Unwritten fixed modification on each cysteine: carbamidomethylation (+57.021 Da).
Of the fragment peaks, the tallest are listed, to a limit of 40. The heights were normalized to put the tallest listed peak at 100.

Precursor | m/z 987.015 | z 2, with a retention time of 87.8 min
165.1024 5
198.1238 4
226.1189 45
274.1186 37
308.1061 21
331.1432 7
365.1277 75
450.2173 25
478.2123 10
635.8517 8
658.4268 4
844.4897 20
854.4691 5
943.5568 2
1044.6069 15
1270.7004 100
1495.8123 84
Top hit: FCGLPQPETVGQ[+0.9840]LGTVLR 90%
Mods: deamidation on Q12; Molecular formula: C87H141N23O27S; Calculated monoisotopic mass: 1972.0088 Da; Share of listed intensity explained: 90%; Bond coverage: 8 of 17; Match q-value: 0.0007; Residues whose order the peaks leave open: F1-C2, P5-Q6, P7-E8, G11-Q12, L13-R18
Peak identities:
int(PQ-CO) 198.12
int(PQ) 226.12
b2 308.11
int(CGL) 331.14
b3 365.13
a4 450.22
b4 478.21
y12++ 635.85
y6 658.43
y8 844.49
y9 943.56
y10 1044.61
y12 1270.70
y14 1495.81

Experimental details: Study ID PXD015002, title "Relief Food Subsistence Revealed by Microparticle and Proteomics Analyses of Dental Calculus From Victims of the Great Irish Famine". The sample is from Homo sapiens. Decalcified dental calculus extracted in an ancient protein clean lab, digested by modified FASP with trypsin; LC-MS/MS on Q Exactive HF coupled to ACQUITY UPLC M-Class. The sample: material: dental calculus (archaeological). Peptides were produced with trypsin as the protease.